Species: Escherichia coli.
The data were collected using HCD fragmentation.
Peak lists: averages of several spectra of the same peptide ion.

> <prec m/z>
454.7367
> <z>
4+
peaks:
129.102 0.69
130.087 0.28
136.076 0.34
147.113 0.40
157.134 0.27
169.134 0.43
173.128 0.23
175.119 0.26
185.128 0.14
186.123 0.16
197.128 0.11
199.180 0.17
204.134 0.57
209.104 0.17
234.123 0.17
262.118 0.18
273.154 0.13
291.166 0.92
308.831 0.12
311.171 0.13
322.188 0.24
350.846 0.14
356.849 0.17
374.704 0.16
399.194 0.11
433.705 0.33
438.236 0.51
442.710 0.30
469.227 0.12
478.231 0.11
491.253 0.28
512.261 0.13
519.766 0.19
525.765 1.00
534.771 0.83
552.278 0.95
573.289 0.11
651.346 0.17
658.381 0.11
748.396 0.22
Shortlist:
1. LAHGGHLTHGSPVNFSGK [high, 99%]
Modified residues: none
Formula: C80H122N26O23
Theoretical neutral mass: 1814.9176 Da
Backbone bonds with an ion: 12 of 17
From protein: Serine hydroxymethyltransferase (glyA, P0A825)
Stretches of unproven order: L1-A2, G4-H6, L7-H9
Marked peaks:
  129.10 y1-H2O
  130.09 y1-NH3
  147.11 y1
  157.13 a2
  169.13 internal PV-CO
  185.13 b2
  186.12 y2-H2O
  197.13 internal PV
  204.13 y2
  209.10 internal AH
  234.12 internal NF-CO
  262.12 internal NF
  273.15 y3-H2O
  291.17 y3
  308.83 b9+++
  311.17 internal PVN
  322.19 b3
  356.85 b11+++
  374.70 y7++
  438.24 y4
  491.25 b10++
  525.77 b11-H2O++
  534.77 b11++
  552.28 y5
  573.29 b6
  651.35 y6
  748.40 y7